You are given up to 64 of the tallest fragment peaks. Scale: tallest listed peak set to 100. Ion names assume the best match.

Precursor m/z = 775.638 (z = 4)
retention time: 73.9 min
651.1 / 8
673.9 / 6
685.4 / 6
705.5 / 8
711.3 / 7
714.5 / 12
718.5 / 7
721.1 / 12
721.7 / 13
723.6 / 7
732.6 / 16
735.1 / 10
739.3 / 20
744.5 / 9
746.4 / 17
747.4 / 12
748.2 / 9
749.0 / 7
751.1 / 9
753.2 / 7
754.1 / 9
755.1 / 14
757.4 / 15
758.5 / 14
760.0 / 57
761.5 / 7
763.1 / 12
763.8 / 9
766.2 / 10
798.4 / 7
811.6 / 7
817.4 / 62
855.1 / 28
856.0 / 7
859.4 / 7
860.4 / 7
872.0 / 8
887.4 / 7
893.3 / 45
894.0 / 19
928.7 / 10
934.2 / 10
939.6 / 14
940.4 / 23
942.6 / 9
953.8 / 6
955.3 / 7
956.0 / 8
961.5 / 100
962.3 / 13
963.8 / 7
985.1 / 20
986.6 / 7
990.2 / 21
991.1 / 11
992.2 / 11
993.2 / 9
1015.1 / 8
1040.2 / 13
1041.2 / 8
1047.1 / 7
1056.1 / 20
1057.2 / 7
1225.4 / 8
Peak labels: b6 651.1 | y6 685.4 | y13(2+) 735.1 | y21(3+) 817.4 | y23(3+) 893.3 | y8 928.7 | y25(3+) 961.5 | y21(2+) 1225.4
Sequences that fit:
* FAGM[+15.9949]DLGM[+15.9949]NFEEEKTLVINENSPIIKK, 0.90
Formula: C136H219N33O45S2
Bonds covered: 6 of 26
From protein: Heat shock protein 90 (Heat shock protein HtpG)(High temperature protein G) (htpG, Q18D10)

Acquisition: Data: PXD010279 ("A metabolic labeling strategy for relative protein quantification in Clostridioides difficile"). Sample from Clostridioides difficile 630. The sample: strain: 630Δerm; material: cells; extract: cytosolic protein fraction; medium: brain heart infusion (BHI) complex medium; time: early stationary phase; internal standard: 15N-labelled cells grown on 15N-CDCM. Digest: trypsin. Instrument: LTQ Orbitrap Velos; fragmentation: CID. The fragment scans are low resolution (about ±0.5 m/z).